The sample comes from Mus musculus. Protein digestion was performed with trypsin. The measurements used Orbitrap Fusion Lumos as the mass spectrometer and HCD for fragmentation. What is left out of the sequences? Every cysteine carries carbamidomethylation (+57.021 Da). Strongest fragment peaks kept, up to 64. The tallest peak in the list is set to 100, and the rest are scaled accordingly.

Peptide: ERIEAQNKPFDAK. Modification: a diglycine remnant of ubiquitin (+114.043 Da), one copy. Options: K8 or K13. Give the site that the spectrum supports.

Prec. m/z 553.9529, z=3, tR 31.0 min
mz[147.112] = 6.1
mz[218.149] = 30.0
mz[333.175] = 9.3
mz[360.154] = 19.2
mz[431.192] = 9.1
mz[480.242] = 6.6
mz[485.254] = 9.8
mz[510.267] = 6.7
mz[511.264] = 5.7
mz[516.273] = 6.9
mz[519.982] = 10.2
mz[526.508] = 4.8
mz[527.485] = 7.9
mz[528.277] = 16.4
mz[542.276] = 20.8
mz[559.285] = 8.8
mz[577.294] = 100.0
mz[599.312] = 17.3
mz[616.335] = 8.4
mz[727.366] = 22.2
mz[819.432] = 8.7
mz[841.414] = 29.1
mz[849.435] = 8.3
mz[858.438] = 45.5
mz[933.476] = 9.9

On the basis of y2 at 218.149, b8++ at 542.276 and y5 at 577.294, the site that fits is K8, not K13. The site turns out to be K8: ERIEAQNK[GG]PFDAK.

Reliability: very strong, 99%
Matched peaks: {"y1 +K": 147.112, "y2 +A": 218.149, "y3 +D": 333.175, "y4 +F": 480.242, "y5 +P": 577.294, "y6 +K[GG]": 819.432, "y7 +N": 933.476, "b4": 528.277, "b5 +A": 599.312, "b6 +Q": 727.366, "b7 +N": 841.414, "b8++ +K[GG]": 542.276, "y5-H2O": 559.285, "b4-H2O": 510.267, "int PFD": 360.154, "int PFDA": 431.192}